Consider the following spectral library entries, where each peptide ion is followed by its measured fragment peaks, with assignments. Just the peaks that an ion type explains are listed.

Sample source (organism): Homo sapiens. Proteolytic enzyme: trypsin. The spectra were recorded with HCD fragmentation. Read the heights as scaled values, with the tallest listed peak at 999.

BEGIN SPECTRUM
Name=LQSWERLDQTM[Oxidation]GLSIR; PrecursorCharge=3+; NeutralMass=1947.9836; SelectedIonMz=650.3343
101.071: 81 "Q immonium"
102.055: 75 "E immonium"
158.092: 57 "y1-NH3"
159.091: 87 "W immonium"
175.119: 315 "y1"
225.123: 198 "b2-NH3"
242.150: 271 "b2"
288.203: 54 "y2"
329.182: 45 "b3"
358.208: 45 "y3-NH3"
375.234: 117 "y3"
488.316: 36 "y4"
545.340: 248 "y5"
628.377: 136 "y6-CH4SO"
692.376: 61 "y6"
729.430: 94 "y7-CH4SO"
778.913: 187 "y13-CH4SO++"
793.424: 53 "y7"
800.405: 67 "b6"
810.911: 53 "y13++"
822.427: 999 "y14-CH4SO++"
845.918: 36 "y14-NH3++"
854.427: 208 "y14++"
857.484: 212 "y8-CH4SO"
909.944: 35 "y15-NH3++"
921.480: 53 "y8"
972.510: 79 "y9-CH4SO"
1018.492: 41 "y9-H2O"
1028.509: 37 "b8"
1085.590: 46 "y10-CH4SO"
END SPECTRUM
Confidence in the match: 99%

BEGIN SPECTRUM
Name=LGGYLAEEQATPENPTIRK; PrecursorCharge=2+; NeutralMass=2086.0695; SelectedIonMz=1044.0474
129.102: 29 "y1-H2O"
136.076: 192 "Y immonium"
185.128: 38 "int(LA)"
228.135: 36 "b3"
278.116: 100 "int(GGY)"
303.215: 98 "y2"
363.204: 267 "a4"
369.144: 36 "int(EEQ-H2O)"
387.150: 29 "int(EEQ)"
391.199: 178 "b4"
476.291: 146 "a5"
504.281: 43 "b5"
547.326: 51 "a6"
575.322: 34 "b6"
614.399: 267 "y5"
686.353: 30 "b7-H2O"
704.363: 100 "b7"
728.443: 169 "y6"
792.404: 82 "y14++"
815.387: 37 "b8-H2O"
833.407: 99 "b8"
954.541: 999 "y8"
961.457: 31 "b9"
1032.510: 129 "b10"
1035.043: 94 "parent-H2O++"
1035.551: 161 "parent-H2O++ isotope"
1055.590: 311 "y9"
1115.548: 43 "b11-H2O"
1116.534: 36 "b11-NH3"
1126.624: 331 "y10"
1133.552: 118 "b11"
1254.694: 219 "y11"
1383.738: 212 "y12"
1512.767: 183 "y13"
1583.819: 239 "y14"
END SPECTRUM
Confidence in the match: 99%